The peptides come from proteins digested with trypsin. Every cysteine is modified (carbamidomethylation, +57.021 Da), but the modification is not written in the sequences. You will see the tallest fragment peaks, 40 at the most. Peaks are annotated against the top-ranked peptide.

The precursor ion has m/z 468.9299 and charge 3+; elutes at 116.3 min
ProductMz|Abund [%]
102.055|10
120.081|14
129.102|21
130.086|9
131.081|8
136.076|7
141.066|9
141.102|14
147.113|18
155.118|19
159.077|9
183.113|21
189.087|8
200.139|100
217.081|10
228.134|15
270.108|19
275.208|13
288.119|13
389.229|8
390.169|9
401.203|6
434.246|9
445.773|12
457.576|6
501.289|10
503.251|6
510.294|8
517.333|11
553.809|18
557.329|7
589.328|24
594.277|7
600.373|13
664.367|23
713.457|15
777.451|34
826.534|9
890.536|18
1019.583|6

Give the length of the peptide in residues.
The peptide is 12 residues long.

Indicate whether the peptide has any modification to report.
Yes, the peptide bears oxidation on M8.

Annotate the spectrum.
200.139: a2 | 777.451: y6 | 589.328: y10^2 | 664.367: y5 | 129.102: y1-18 | 270.108: ASE-18 internal | 147.113: y1 | 553.809: y9^2 | 890.536: y7 | 228.134: b2 | 713.457: y6-64 | 288.119: ASE internal | 600.373: y5-64 | 275.208: y2 | 445.773: y7^2 | 517.333: y4 | 217.081: SE internal | 501.289: y8-18^2 | 102.055: Imm-E | 826.534: y7-64 | 390.169: IM[+15.9949]E internal | 141.066: AS-18 internal | 130.086: y1-17 | 159.077: AS internal | 389.229: y6^2 | 131.081: AS-28 internal | 189.087: SE-28 internal | 510.294: y8^2 | 557.329: y10-64^2 | 503.251: EIIM[+15.9949] internal | 401.203: IASE internal | 1019.583: y8

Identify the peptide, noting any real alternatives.
NIASEIIM[+15.9949]EIKK, 99%